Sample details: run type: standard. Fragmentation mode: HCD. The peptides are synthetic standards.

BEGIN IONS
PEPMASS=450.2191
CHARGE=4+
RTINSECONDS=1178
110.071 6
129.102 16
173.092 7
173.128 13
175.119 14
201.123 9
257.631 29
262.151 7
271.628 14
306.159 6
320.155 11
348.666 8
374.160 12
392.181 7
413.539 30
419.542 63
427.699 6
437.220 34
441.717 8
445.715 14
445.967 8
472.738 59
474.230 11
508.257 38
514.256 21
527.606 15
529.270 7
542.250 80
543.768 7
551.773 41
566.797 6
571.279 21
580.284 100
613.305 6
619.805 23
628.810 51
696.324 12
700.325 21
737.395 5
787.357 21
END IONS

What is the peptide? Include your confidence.
GC(cam)RPAPGSAAGWPRSDR, very strong

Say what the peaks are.
175.119 y1
271.628 b5^2
320.155 b6^2
348.666 b7^2
374.160 b3
392.181 b8^2
419.542 y12^3
427.699 b9^2
437.220 y7^2
445.715 parent-H2O^4
445.967 parent-NH3^4
472.738 y8^2
508.257 y9^2
514.256 a5
527.606 y15^3
542.250 b5
551.773 y10^2
571.279 y11-H2O^2
580.284 y11^2
613.305 y5-NH3
619.805 y12-H2O^2
628.810 y12^2
696.324 b7

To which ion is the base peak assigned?
Peak m/z 580.284 -> y11^2: the last 11 residues (GSAAGWPRSDR), charge 2+.

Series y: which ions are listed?
y1, y7, y8, y9, y10, y11, y12 and y15.

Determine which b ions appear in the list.
b3, b5, b6, b7, b8 and b9.

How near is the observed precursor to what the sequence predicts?
By calculation the m/z is 450.2195, which means an error of -0.9 ppm.